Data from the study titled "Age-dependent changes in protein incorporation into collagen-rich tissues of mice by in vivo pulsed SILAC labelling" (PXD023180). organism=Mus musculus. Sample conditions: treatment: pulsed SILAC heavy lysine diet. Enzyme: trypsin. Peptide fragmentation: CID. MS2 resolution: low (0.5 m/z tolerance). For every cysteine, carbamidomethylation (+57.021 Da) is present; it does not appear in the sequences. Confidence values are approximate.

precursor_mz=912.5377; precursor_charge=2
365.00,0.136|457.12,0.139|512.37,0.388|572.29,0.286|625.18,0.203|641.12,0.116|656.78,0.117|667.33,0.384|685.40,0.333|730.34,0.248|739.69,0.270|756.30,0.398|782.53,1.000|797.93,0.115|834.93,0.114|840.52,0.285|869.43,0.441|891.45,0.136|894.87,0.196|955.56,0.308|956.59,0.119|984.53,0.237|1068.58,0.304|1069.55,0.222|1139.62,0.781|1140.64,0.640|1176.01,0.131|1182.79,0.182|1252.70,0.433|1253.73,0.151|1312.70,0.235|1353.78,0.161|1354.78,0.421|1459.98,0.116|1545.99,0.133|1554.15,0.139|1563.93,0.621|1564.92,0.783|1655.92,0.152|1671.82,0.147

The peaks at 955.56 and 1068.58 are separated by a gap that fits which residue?
gap=113.02; residue=leucine or isoleucine (L/I); residue mass=113.08

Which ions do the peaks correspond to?
782.53 is y14^2; 1139.62 is y10; 1140.64 is y10 iso1; 1563.93 is y14; 869.43 is b8; 1252.70 is y11; 756.30 is b7; 512.37 is y4; 667.33 is b6-H2O; 685.40 is b6; 955.56 is y8; 1068.58 is y9; 572.29 is b5; 840.52 is y7; 984.53 is b9; 1312.70 is b12; 1069.55 is y9 iso1; 1353.78 is y12; 1253.73 is y11 iso1; 1671.82 is b15; 1545.99 is y14-H2O; 956.59 is y8 iso1

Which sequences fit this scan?
M(+15.99)IPITLALDNTLFLVK(+6.02), 98%

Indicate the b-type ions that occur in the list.
b5, b6, b7, b8, b9, b12 and b15.

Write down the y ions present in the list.
y4, y7, y8, y9, y10, y11, y12 and y14.

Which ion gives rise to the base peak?
The ion y14^2 gives the peak at m/z 782.53; it corresponds to the last 14 residues (PITLALDNTLFLVK), charge 2+.